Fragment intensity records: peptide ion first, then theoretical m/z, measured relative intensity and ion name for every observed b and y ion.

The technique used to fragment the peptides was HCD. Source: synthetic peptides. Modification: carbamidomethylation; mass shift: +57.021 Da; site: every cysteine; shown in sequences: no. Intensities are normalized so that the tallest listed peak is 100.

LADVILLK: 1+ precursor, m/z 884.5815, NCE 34
147.113 13 y1
185.128 5 b2
260.197 17 y2
300.155 56 b3
373.281 37 y3
399.224 100 b4
486.365 20 y4
512.308 93 b5
585.433 12 y5
625.392 36 b6
700.460 4 y6
738.476 5 b7
771.497 1 y7

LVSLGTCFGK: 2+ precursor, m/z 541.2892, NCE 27
204.134 2 y2
213.160 34 b2
300.192 9 b3
351.203 3 y3
435.213 2 y8(2+)
511.233 3 y4
612.281 4 y5
669.302 34 y6
782.387 11 y7
869.419 100 y8
968.487 5 y9

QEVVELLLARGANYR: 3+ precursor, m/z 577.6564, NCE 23
258.108 10 b2
357.177 5 b3
368.696 3 y6(2+)
404.215 6 y7(2+)
460.757 17 y8(2+)
517.299 23 y9(2+)
573.841 46 y10(2+)
580.284 3 y5
638.362 100 y11(2+)
687.896 62 y12(2+)
737.430 44 y13(2+)
801.952 5 y14(2+)

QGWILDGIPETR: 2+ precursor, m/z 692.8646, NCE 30
175.119 3 y1
186.087 11 b2
276.167 17 y2
372.167 52 b3
485.251 14 b4
502.262 72 y4
598.335 2 b5
615.346 6 y5
672.367 55 y6
713.362 1 b6
770.383 3 b7
787.394 70 y7
883.467 3 b8
900.479 100 y8
1013.563 51 y9
1199.642 14 y10
1256.663 8 y11

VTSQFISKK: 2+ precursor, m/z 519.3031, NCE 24
147.113 11 y1
201.123 47 b2
275.208 2 y2
362.240 16 y3
416.214 4 b4
419.245 60 y7(2+)
469.769 76 y8(2+)
475.324 11 y4
563.282 6 b5
622.392 16 y5
676.366 7 b6
750.451 14 y6
763.398 2 b7
837.483 100 y7
891.493 5 b8
938.531 24 y8